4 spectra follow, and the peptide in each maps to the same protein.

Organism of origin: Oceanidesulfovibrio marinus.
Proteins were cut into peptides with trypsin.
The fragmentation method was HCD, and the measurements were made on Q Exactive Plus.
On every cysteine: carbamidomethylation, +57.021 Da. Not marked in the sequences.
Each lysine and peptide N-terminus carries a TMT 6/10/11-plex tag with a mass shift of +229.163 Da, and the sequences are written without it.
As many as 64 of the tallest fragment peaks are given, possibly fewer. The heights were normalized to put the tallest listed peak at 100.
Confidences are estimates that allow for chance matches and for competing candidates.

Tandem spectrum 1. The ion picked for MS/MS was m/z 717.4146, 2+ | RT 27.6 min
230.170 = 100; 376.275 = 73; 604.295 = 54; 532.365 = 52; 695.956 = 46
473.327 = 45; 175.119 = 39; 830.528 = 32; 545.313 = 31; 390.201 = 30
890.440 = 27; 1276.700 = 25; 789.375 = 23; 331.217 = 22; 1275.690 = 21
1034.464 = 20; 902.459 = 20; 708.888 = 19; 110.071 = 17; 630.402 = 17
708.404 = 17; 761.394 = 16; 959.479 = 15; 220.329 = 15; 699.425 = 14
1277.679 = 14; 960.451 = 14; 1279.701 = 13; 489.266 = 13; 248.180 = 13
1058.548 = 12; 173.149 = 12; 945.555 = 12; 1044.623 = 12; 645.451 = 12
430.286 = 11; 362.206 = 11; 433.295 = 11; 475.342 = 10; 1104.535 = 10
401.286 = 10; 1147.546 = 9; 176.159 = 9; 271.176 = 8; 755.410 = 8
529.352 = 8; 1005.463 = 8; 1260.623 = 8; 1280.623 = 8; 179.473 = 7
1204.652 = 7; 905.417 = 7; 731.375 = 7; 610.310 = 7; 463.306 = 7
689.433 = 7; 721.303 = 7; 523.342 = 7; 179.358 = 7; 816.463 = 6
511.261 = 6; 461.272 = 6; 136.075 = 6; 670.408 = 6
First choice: CVDNAIGVK (high)
What each peak is: tag ion 230.170, a(1) 362.206, y(1) 376.275, b(1) 390.201, a(2) 461.272, y(2) 475.342, b(2) 489.266, y(3) 532.365, b(3) 604.295, y(4) 645.451, precursor-H2O 2+ 708.404, b(5) 789.375, y(6) 830.528, b(6) 902.459, y(7) 945.555, b(7) 959.479, y(8) 1044.623, b(8) 1058.548

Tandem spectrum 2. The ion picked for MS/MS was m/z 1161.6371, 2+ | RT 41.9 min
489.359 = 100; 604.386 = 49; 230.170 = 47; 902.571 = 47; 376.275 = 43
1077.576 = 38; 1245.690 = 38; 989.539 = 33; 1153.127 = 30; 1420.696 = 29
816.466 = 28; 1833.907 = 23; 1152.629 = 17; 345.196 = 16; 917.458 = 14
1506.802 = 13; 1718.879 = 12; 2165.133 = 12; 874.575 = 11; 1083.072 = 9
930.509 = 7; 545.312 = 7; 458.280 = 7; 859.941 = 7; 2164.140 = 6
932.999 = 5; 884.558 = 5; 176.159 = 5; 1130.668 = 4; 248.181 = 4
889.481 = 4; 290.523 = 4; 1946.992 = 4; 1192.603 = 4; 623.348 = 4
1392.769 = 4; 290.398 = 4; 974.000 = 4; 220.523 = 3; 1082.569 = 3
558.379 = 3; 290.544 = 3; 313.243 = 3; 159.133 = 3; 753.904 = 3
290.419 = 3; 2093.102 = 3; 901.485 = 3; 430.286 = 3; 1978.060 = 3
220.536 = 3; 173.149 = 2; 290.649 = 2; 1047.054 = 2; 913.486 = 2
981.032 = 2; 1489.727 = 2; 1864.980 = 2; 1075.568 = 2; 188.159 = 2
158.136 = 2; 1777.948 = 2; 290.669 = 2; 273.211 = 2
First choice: DLSKPMDFNPDDIK (high)
What each peak is: tag ion 230.170, b(1) 345.196, y(1) 376.275, a(2) 430.286, b(2) 458.280, y(2) 489.359, b(3) 545.312, internal-LSK 558.379, y(3) 604.386, b(7) 2+ 623.348, b(9) 2+ 753.904, y(5) 816.466, b(11) 2+ 859.941, a(4) 874.575, b(4)-H2O 884.558, y(11) 2+ 889.481, b(4) 902.571, y(6)-NH3 913.486, b(12) 2+ 917.458, y(6) 930.509, y(12) 2+ 932.999, b(13) 2+ 974.000, y(13)-NH3 2+ 981.032, y(13) 2+ 989.539, y(7) 1077.576, b(6) 1130.668, precursor-H2O 2+ 1152.629, precursor-NH3 2+ 1153.127, y(8) 1192.603, b(7) 1245.690, b(8) 1392.769, y(10) 1420.696, b(9) 1506.802, b(11) 1718.879, y(11) 1777.948, b(12) 1833.907, y(12) 1864.980, b(13) 1946.992, y(13) 1978.060

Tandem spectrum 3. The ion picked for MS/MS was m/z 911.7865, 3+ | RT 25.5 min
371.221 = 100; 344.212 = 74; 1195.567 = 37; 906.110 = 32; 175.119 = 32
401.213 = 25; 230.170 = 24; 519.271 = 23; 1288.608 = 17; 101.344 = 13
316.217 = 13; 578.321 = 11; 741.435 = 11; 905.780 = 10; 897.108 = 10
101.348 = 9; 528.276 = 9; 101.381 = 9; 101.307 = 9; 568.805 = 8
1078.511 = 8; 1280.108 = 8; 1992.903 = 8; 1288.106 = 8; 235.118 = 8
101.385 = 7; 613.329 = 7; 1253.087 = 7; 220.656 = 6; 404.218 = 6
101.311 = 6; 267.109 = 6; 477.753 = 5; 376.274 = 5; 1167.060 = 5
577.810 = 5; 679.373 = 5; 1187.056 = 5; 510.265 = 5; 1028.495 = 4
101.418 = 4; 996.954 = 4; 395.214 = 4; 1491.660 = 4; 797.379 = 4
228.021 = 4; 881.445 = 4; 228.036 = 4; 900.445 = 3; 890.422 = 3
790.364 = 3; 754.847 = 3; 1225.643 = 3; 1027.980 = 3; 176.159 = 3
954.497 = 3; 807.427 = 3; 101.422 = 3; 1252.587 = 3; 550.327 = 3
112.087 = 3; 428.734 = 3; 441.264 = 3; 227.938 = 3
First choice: NPHTQFTVAGGCTNYDALRPER (high)
What each peak is: immonium R-NH3 112.087, y(1) 175.119, tag ion 230.170, internal-PH 235.118, a(1) 316.217, b(1) 344.212, y(6) 2+ 371.221, b(5)-H2O 2+ 395.214, y(3) 401.213, b(5) 2+ 404.218, y(7) 2+ 428.734, b(2) 441.264, b(6) 2+ 477.753, y(8) 2+ 510.265, b(7)-H2O 2+ 519.271, b(7) 2+ 528.276, a(3) 550.327, b(8)-H2O 2+ 568.805, b(8) 2+ 577.810, b(3) 578.321, b(9) 2+ 613.329, b(4) 679.373, y(6) 741.435, y(13) 2+ 754.847, y(14) 2+ 790.364, y(21) 3+ 797.379, b(5) 807.427, y(16) 2+ 890.422, precursor-H2O 3+ 905.780, precursor-NH3 3+ 906.110, b(6) 954.497, b(16) 2+ 996.954, y(18) 2+ 1027.980, y(19) 2+ 1078.511, b(19) 2+ 1167.060, y(21)-NH3 2+ 1187.056, y(21) 2+ 1195.567, b(9) 1225.643, b(21) 2+ 1280.108, y(13)-NH3 1491.660, b(16) 1992.903

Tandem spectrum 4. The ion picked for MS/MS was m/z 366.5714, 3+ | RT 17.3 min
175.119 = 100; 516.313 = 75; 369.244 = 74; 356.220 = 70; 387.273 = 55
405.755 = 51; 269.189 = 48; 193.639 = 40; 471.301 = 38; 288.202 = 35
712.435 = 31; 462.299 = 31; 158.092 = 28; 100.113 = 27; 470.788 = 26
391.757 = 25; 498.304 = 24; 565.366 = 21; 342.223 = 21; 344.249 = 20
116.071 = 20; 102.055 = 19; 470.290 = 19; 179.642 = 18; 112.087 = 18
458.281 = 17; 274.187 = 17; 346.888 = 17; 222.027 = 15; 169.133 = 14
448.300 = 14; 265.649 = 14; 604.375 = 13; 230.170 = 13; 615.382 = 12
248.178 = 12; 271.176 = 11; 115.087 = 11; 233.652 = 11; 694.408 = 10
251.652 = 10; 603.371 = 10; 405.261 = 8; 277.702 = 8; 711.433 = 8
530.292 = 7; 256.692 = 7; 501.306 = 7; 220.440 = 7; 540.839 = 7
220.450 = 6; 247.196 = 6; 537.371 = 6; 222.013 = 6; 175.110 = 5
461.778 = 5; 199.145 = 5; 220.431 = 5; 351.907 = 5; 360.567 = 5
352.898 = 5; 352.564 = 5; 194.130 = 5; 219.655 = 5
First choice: RPVEVLR (high)
What each peak is: immonium E 102.055, immonium R-NH3 112.087, y(1)-NH3 158.092, y(1) 175.119, b(1) 2+ 193.639, tag ion 230.170, b(2)-NH3 2+ 233.652, y(2)-NH3 271.176, y(2) 288.202, b(4) 2+ 356.220, precursor-H2O 3+ 360.567, y(3) 387.273, b(5) 2+ 405.755, b(6) 2+ 462.299, y(4)-H2O 498.304, y(4) 516.313, b(3)-NH3 565.366, y(5) 615.382, b(4)-NH3 694.408, b(4) 711.433, y(6) 712.435

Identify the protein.
Periplasmic [NiFe] hydrogenase large subunit (DQK91_07035, A0A6P1ZIP9).

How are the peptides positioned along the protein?
CVDNAIGVK (82-90), NPHTQFTVAGGCTNYDALRPER (220-241), DLSKPMDFNPDDIK (310-323), RPVEVLR (519-525).

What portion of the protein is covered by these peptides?
Out of 554 residues, 52; that is 9%.